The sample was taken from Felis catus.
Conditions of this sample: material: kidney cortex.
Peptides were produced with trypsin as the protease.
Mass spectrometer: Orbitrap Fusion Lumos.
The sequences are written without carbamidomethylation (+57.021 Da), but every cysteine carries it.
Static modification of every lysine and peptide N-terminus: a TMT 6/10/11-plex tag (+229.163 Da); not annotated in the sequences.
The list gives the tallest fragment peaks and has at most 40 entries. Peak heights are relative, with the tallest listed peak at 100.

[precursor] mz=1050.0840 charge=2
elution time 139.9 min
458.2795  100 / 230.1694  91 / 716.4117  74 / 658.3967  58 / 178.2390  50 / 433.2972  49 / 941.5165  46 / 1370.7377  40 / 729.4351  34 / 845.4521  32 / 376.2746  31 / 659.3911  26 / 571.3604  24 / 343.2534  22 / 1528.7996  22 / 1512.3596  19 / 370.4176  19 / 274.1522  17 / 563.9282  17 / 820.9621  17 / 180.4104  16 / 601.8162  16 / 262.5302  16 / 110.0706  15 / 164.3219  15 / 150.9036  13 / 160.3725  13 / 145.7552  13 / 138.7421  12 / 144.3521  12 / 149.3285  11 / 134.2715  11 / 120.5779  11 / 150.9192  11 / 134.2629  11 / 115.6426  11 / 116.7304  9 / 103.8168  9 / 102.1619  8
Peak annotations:
b(2): 458.2795
intact tag: 230.1694
y(5): 716.4117
b(4): 658.3967
y(2): 433.2972
b(7): 941.5165
y(11): 1370.7377
b(5): 729.4351
y(6): 845.4521
y(1): 376.2746
y(4): 659.3911
b(3): 571.3604
b(1): 343.2534
y(13): 1528.7996
Best match: IDISAPDLSLEGPEGK
Confidence in the match: very strong
Chemical formula: C87[13C]8H157N19[15N]2O31
Calculated mass: 2098.1563 Da
From protein: AHNAK nucleoprotein (AHNAK, A0ABI8ARF9)
Protein positions: 955-970
Organism: Felis catus
Residues whose order the peaks leave open: P6-D7, L8-L10, P13-E14